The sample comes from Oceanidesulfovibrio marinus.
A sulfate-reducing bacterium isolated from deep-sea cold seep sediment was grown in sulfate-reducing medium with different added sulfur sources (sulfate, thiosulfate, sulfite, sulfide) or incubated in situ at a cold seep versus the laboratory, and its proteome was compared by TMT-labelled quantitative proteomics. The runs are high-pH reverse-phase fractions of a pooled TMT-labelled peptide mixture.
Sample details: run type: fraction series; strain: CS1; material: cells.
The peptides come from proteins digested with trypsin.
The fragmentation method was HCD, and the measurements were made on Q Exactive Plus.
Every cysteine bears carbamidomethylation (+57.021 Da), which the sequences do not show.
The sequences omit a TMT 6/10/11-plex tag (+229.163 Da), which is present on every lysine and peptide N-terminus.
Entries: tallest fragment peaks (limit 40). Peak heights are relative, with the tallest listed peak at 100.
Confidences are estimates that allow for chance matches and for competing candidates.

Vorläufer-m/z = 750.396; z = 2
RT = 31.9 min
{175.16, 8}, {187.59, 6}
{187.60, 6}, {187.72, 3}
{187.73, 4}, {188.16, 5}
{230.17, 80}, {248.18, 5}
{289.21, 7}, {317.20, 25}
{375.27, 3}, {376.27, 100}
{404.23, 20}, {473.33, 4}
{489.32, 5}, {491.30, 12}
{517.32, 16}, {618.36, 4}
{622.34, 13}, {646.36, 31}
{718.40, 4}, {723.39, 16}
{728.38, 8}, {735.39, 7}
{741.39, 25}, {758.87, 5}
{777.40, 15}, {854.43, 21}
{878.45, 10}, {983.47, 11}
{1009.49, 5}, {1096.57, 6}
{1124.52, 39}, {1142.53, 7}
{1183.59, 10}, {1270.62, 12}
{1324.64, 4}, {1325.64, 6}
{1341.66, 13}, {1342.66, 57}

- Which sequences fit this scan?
  SSLEMTMDK
Estimated probability: 0.99

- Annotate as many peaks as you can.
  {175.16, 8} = none, {187.59, 6} = none
{187.60, 6} = none, {187.72, 3} = none
{187.73, 4} = none, {188.16, 5} = none
{230.17, 80} = tag ion, {248.18, 5} = none
{289.21, 7} = a1, {317.20, 25} = b1
{375.27, 3} = none, {376.27, 100} = y1
{404.23, 20} = b2, {473.33, 4} = none
{489.32, 5} = a3, {491.30, 12} = y2
{517.32, 16} = b3, {618.36, 4} = a4
{622.34, 13} = y3, {646.36, 31} = b4
{718.40, 4} = none, {723.39, 16} = y4
{728.38, 8} = none, {735.39, 7} = none
{741.39, 25} = prec-18^2, {758.87, 5} = none
{777.40, 15} = b5, {854.43, 21} = y5
{878.45, 10} = b6, {983.47, 11} = y6
{1009.49, 5} = b7, {1096.57, 6} = y7
{1124.52, 39} = b8, {1142.53, 7} = none
{1183.59, 10} = y8, {1270.62, 12} = none
{1324.64, 4} = none, {1325.64, 6} = none
{1341.66, 13} = none, {1342.66, 57} = none

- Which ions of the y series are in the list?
  y1, y2, y3, y4, y5, y6, y7 and y8.

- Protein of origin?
  Uncharacterized protein (E8L03_18490, A0ABX6NJM2), residues 36 to 44 (not unique: other genes encoding it, 1).

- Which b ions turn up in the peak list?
  b1, b2, b3, b4, b5, b6, b7 and b8.